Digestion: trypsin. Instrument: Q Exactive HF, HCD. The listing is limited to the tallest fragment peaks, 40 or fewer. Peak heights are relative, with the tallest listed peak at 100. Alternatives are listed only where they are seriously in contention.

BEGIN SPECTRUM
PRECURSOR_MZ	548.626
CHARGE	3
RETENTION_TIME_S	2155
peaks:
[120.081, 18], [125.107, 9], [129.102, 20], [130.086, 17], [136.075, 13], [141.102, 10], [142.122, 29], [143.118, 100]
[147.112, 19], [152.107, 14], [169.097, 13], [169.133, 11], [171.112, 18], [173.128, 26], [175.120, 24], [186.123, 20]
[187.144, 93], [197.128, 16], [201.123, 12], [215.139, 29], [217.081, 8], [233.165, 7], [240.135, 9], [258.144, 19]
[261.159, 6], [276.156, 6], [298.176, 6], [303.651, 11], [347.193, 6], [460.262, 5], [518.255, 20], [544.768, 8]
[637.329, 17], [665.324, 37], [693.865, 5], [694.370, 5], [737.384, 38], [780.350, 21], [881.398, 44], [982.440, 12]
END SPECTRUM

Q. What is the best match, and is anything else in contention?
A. {"GISIK(+57.02)LQEEERER": "highly likely, 90%"}

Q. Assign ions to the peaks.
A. 143.118 a2 | 737.384 y11^2 | 175.120 y1 | 258.144 b3 | 171.112 b2 | 637.329 y9^2 | 240.135 b3-H2O | 544.768 y8^2 | 694.370 y10^2 isotope | 460.262 y3 | 693.865 y10^2

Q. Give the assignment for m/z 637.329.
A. mz=637.329; ion=y9^2; description=the last 9 residues (KLQEEERER), charge 2+

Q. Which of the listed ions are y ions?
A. y1, y3, y8, y9, y10 and y11.